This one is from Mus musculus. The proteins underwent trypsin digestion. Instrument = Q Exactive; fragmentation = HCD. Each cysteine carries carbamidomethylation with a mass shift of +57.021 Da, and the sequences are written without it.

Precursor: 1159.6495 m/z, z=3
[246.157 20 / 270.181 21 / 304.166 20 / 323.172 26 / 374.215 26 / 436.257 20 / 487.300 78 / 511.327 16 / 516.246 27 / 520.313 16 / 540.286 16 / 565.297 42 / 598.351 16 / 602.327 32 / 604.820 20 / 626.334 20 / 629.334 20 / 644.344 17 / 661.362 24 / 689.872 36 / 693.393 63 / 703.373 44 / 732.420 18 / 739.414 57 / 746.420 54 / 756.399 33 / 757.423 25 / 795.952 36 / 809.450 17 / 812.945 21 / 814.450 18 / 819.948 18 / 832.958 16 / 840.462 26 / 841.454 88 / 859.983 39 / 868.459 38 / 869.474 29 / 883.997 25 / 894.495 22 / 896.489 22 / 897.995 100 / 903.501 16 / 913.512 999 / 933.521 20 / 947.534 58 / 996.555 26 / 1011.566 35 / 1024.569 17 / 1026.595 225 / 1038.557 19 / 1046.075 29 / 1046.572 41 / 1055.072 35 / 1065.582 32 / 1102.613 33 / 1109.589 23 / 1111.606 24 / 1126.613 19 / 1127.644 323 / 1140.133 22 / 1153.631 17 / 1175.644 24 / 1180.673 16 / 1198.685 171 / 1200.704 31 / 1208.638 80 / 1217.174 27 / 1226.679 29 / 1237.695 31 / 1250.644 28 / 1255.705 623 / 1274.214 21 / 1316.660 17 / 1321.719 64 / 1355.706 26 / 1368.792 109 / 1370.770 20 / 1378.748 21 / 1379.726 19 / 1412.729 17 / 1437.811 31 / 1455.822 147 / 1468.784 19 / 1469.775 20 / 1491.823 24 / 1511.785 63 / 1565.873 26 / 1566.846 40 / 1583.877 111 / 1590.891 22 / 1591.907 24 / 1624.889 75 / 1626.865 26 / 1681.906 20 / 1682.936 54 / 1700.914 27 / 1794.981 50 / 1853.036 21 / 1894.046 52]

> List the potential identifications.
GVFPPQLEKPTM[Oxidation]AVIGLVQSLGATIPITDLQAR
Assignment confidence: 0.99

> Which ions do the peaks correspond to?
y8 913.512 | y12 1255.705 | y10 1127.644 | y9 1026.595 | y11 1198.685 | y14 1455.822 | y15 1583.877 | y13 1368.792 | b17²⁺ 897.995 | b16²⁺ 841.454 | y4 487.300 | b15 1624.889 | b14 1511.785 | internal PPQLEK 693.393 | b18²⁺ 947.534 | b7 739.414 | y16 1682.936 | b18 1894.046 | b17 1794.981 | y6 703.373 | internal PPQLE 565.297 | b20-NH3²⁺ 1046.572 | y15-NH3 1566.846 | b8 868.459 | b20²⁺ 1055.072 | b19²⁺ 1011.566 | b14²⁺ 756.399 | b21-H2O²⁺ 1102.613 | y5 602.327 | y14-H2O 1437.811 | y12-H2O 1237.695 | b20-H2O²⁺ 1046.075 | b24-H2O²⁺ 1217.174 | internal PTM[Oxidation]AV 516.246 | internal PPQ 323.172 | b9 996.555 | y15-H2O 1565.873 | y3 374.215 | a8 840.462 | b23²⁺ 1175.644 | b21²⁺ 1111.606 | y8-NH3 896.489 | b22²⁺ 1140.133 | b25-NH3²⁺ 1274.214 | y18 1853.036 | b15²⁺ 812.945 | internal VIG 270.181 | b16 1681.906 | internal PTM[Oxidation]AVI 629.334 | b3 304.166 | b6 626.334 | y2 246.157 | internal PPQL 436.257 | b13 1412.729 | prec-H2O³⁺ 1153.631 | y11-H2O 1180.673

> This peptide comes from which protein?
Flavin-containing monooxygenase 3 (Fmo3, P97501), residues 355 to 387.

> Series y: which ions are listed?
y2, y3, y4, y5, y6, y8, y9, y10, y11, y12, y13, y14, y15, y16 and y18.